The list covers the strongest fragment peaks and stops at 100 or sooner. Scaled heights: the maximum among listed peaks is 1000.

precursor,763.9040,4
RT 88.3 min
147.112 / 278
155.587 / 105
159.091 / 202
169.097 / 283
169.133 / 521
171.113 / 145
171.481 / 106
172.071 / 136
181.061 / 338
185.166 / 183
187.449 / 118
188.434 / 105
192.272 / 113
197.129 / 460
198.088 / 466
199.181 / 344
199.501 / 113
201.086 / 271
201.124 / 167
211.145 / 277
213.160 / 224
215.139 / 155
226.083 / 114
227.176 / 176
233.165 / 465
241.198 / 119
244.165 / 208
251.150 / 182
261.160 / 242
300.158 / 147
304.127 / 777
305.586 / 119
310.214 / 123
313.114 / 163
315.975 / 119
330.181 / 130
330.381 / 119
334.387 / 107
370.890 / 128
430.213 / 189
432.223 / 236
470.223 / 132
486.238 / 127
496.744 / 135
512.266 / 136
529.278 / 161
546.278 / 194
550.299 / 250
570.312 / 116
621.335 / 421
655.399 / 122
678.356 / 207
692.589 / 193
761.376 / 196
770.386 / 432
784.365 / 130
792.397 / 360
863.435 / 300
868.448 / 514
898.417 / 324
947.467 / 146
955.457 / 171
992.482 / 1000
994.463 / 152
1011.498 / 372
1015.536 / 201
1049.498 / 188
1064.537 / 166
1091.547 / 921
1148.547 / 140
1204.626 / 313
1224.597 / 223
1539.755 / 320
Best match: HIADLAGNAEVILPVPAFNVINGGSH[Carbamidomethyl]AGNK [65%]; alternatively something unlisted [35%]
Peak identities: y_1 (147.112), internal PA (169.097), internal PV-CO (169.133), internal GN (172.071), internal VI-CO (185.166), internal PV (197.129), internal IL-CO (199.181), internal AE (201.086), internal LP (211.145), internal VI (213.160), internal IL (227.176), b_2 (251.150), y_2 (261.160), internal LPV (310.214), b_9²⁺ (432.223), b_10²⁺ (496.744), internal PAFNV (529.278), b_11²⁺ (546.278), b_5 (550.299), b_6 (621.335), b_7 (678.356), y_15-H2O²⁺ (761.376), y_15²⁺ (770.386), y_8 (784.365), b_8 (792.397), b_9 (863.435), y_17²⁺ (868.448), y_9 (898.417), b_10 (992.482), y_10-NH3 (994.463), y_10 (1011.498), b_11 (1091.547), b_12 (1204.626), y_12 (1224.597), y_15 (1539.755)

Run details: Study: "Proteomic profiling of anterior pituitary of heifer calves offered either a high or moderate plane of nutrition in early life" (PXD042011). Sample species: Bos taurus. Conditions of this sample: material: anterior pituitary; time: 21 weeks of age. Enzymatic digestion was performed using trypsin. The measurements used Q Exactive HF as the mass spectrometer and HCD for fragmentation.